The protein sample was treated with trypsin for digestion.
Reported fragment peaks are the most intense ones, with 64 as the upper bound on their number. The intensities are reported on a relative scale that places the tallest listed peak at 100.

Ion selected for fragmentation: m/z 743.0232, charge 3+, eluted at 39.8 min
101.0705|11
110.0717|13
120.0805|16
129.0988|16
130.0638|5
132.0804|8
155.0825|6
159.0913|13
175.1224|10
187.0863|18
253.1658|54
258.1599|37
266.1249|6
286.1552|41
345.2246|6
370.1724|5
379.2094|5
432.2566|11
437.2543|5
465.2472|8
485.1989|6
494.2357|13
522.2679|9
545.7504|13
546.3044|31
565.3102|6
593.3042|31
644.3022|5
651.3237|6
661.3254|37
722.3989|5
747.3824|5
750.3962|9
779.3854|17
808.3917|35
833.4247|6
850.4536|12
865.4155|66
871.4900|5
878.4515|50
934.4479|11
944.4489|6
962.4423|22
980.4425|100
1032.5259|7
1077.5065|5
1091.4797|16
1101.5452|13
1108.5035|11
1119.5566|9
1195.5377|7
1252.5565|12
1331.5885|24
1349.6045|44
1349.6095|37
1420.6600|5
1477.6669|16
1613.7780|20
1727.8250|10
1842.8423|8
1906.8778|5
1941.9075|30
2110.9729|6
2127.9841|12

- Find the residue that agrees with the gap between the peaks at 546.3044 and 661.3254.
  With a residue mass of 115.0269, aspartate (D) matches the gap of 115.0210.

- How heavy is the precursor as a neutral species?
  Evaluating 3 × (m/z − 1.00728) gives 2226.048 Da.

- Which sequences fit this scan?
  VWVDLHGAPGSQN(deam)GFDNSGLR
Match confidence: 0.99

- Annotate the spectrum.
  345.2246 = y3 | 432.2566 = y4 | 546.3044 = y5 | 661.3254 = y6 | 808.3917 = y7 | 865.4155 = y8 | 980.4425 = y9 | 1108.5035 = y10 | 1195.5377 = y11 | 1252.5565 = y12 | 1349.6095 = y13 | 1477.6669 = y15 | 1727.8250 = y17 | 1842.8423 = y18 | 1941.9075 = y19 | 2127.9841 = y20 | 286.1552 = b2 | 750.3962 = b6 | 878.4515 = b8 | 1032.5259 = b10 | 1119.5566 = b11 | 644.3022 = y6-NH3 | 962.4423 = y9-H2O | 1091.4797 = y10-NH3 | 545.7504 = y10-H2O²⁺ | 1331.5885 = y13-H2O | 2110.9729 = y20-NH3 | 1101.5452 = b11-H2O | 258.1599 = a2 | 722.3989 = a6 | 850.4536 = a8 | 155.0825 = internal PG | 266.1249 = internal HGA | 370.1724 = internal PGSQ | 379.2094 = internal LHGA | 465.2472 = internal VDLH | 485.1989 = internal PGSQN(deam) | 101.0705 = imm Q | 110.0717 = imm H | 120.0805 = imm F | 159.0913 = imm W

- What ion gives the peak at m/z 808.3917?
  The signal at m/z 808.3917 corresponds to y7, namely the last 7 residues (FDNSGLR), charge 1+.